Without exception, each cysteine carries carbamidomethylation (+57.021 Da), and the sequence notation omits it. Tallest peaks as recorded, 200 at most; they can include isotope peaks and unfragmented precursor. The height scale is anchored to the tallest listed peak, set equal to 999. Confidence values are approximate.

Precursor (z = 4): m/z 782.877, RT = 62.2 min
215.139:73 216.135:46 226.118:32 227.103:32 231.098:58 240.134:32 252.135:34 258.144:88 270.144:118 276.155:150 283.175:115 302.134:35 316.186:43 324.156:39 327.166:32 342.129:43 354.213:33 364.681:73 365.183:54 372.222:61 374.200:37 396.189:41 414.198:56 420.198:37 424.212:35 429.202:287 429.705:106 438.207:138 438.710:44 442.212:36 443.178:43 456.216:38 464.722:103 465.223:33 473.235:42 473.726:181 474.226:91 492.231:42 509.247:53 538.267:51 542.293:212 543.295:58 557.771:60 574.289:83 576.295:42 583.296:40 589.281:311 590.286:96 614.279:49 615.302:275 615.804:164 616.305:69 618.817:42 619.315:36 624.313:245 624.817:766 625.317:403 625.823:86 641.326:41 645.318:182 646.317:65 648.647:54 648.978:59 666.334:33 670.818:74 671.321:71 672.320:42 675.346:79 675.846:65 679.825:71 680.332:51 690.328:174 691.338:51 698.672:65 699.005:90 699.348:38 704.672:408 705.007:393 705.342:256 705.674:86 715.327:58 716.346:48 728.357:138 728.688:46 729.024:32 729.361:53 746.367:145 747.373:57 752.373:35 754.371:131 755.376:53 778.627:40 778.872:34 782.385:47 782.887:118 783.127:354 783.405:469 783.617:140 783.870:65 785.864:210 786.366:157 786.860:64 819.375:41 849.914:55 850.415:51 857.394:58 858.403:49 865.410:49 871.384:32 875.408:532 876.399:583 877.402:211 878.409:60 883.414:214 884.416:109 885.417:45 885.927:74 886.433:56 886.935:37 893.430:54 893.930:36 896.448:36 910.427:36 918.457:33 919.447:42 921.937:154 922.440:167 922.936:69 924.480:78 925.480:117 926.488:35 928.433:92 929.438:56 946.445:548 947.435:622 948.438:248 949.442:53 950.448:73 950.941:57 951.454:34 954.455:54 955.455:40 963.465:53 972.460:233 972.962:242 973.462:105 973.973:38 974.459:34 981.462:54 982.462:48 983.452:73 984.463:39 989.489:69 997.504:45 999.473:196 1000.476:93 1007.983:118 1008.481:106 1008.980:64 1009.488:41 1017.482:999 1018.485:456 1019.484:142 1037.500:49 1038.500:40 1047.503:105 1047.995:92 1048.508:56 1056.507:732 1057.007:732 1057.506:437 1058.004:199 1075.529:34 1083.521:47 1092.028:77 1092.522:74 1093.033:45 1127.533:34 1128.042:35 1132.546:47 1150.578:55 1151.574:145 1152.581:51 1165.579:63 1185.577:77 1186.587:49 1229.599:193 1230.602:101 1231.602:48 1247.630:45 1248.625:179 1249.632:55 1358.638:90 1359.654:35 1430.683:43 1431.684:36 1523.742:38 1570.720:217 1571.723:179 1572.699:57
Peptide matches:
#1 KGEGTTATEAAPATGSKPDEPGKAGETPSEEK	almost certain, 99%
PTMs: none
Elemental formula: C129H210N36O54
Theoretical neutral mass: 3127.4793 Da
Share of listed intensity explained: 73%
Bonds covered: 24 of 31
Organism: Macaca mulatta
Stretches of unproven order: K1-T5, P18-D19, S29-E30, E31-K32
Fragment matches:
- 276.155: y2 +EK
- 492.231: y4 +SE
- 589.281: y5 +P
- 690.328: y6 +T
- 819.375: y7 +E
- 876.399: y8 +G
- 947.435: y9 +A
- 1075.529: y10 +K
- 538.267: y10^2
- 1132.546: y11 +G
- 1229.599: y12 +P
- 615.302: y12^2
- 1358.638: y13 +E
- 679.825: y13^2
- 1570.720: y15 +PD
- 785.864: y15^2
- 849.914: y16^2 +K
- 893.430: y17^2 +S
- 921.937: y18^2 +G
- 972.460: y19^2 +T
- 648.647: y19^3
- 1007.983: y20^2 +A
- 1056.507: y21^2 +P
- 704.672: y21^3
- 1092.028: y22^2 +A
- 728.357: y22^3
- 1127.533: y23^2 +A
- 473.235: b5
- 574.289: b6 +T
- 645.318: b7 +A
- 746.367: b8 +T
- 875.408: b9 +E
- 438.207: b9^2
- 946.445: b10 +A
- 473.726: b10^2
- 1017.482: b11 +A
- 509.247: b11^2
- 557.771: b12^2 +P
- 1185.577: b13 +A
- 1430.683: b16 +TGS
- 885.927: b19^2 +KPD
- 950.448: b20^2 +E
- 258.144: y2-H2O
- 670.818: y13-H2O^2
- 963.465: y19-H2O^2
- 1047.503: y21-H2O^2
- 1083.521: y22-NH3^2
- 364.681: b8-H2O^2
- 857.394: b9-H2O
- 429.202: b9-H2O^2
- 928.433: b10-H2O
- 464.722: b10-H2O^2
- 999.473: b11-H2O
- 918.457: a10
- 989.489: a11
- 778.627: precursor-NH3^4
- 216.135: int SK
- 227.103: int EP
- 231.098: int TE
- 240.134: int AAP
- 252.135: int PAT-H2O
- 270.144: int PAT
- 283.175: int PGK
- 302.134: int ATE
- 327.166: int PATG
- 342.129: int PDE
- 354.213: int PGKA
- 374.200: int TGSK
- 414.198: int PATGS
- 443.178: int PSEE
- 542.293: int PATGSK
- 365.183: b8-H2O^2 isotope
- 429.705: b9-H2O^2 isotope
- 438.710: b9^2 isotope
- 465.223: b10-H2O^2 isotope
- 474.226: b10^2 isotope
- 543.295: int PATGSK isotope
- 590.286: y5 isotope
- 615.804: y12^2 isotope
- 616.305: y12^2 2nd isotope
- 646.317: b7 isotope
- 648.978: y19^3 isotope
- 671.321: y13-H2O^2 isotope
- 680.332: y13^2 isotope
- 705.007: y21^3 isotope
- 705.342: y21^3 2nd isotope
- 705.674: y21^3 3rd isotope
- 728.688: y22^3 isotope
- 729.024: y22^3 2nd isotope
- 729.361: y22^3 3rd isotope
- 747.373: b8 isotope
- 778.872: precursor-NH3^4 isotope
- 786.366: y15^2 isotope
- 786.860: y15^2 2nd isotope
- 850.415: y16^2 isotope
- 858.403: b9-H2O isotope
- 877.402: y8 isotope
- 878.409: y8 2nd isotope
- 886.433: b19^2 isotope
- 886.935: b19^2 2nd isotope
- 893.930: y17^2 isotope
- 922.440: y18^2 isotope
- 922.936: y18^2 2nd isotope
- 929.438: b10-H2O isotope
- 948.438: y9 isotope
- 949.442: y9 2nd isotope
- 972.962: y19^2 isotope
- 973.462: y19^2 2nd isotope
- 1000.476: b11-H2O isotope
- 1008.481: y20^2 isotope
- 1008.980: y20^2 2nd isotope
- 1009.488: y20^2 3rd isotope
- 1018.485: b11 isotope
- 1019.484: b11 2nd isotope
- 1057.007: y21^2 isotope
- 1057.506: y21^2 2nd isotope
- 1058.004: y21^2 3rd isotope
- 1092.522: y22^2 isotope
- 1093.033: y22^2 2nd isotope
- 1128.042: y23^2 isotope
- 1186.587: b13 isotope
- 1230.602: y12 isotope
- 1231.602: y12 2nd isotope
- 1431.684: b16 isotope
- 1571.723: y15 isotope

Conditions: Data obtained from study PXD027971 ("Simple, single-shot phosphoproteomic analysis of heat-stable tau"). Species listed for the study: Macaca mulatta and Rattus norvegicus. Experimental condition: material: dorsolateral prefrontal cortex; time: 19.5 years of age; age group: aged, low tau phosphorylation; extract: heat-stable fraction, total lysate (unenriched). Protease: trypsin. Instrument for these spectra: Q Exactive.